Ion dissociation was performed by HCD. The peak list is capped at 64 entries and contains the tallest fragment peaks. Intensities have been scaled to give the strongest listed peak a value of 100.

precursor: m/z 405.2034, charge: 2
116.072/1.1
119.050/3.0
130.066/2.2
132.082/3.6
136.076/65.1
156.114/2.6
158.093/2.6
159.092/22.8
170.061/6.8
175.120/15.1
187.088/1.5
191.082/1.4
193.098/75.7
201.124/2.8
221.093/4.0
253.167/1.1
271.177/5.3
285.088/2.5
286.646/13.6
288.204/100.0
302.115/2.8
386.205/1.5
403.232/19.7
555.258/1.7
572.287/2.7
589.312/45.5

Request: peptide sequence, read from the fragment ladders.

The precursor ion at m/z 405.2034 carries charge 2+, so its neutral mass is 808.392 Da.

y series, reading in from the C-terminus, initial value water plus a proton (19.018):
y1 175.120: +156.102 = R
y2 288.204: +113.084 = L/I
y3 403.232: +115.028 = a gap consistent with D
y4 589.312: +186.080 = W
Last y -> MH+ (whole peptide): 220.09 = a mass that would fit G + Y

What the steps support is [220.09]W[115.028]LR; they leave the rest open. L stands for leucine or isoleucine, which have the same mass.

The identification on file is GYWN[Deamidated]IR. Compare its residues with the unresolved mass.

220.09 Da is GY, whose residues add up to 220.085.
115.028 Da is N[Deamidated], whose residues add up to 115.027.
Peptide mass: 808.387 Da (calculated).

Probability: 0.98
Fragment matches: y2 (288.20), a2 (193.10), immonium Y (136.08), y4 (589.31), immonium W (159.09), y3 (403.23), y1 (175.12), y4-NH3++ (286.65), y2-NH3 (271.18), b2 (221.09), internal-WN[Deamidated] (302.12), y4-NH3 (572.29), y1-NH3 (158.09), y3-NH3 (386.21)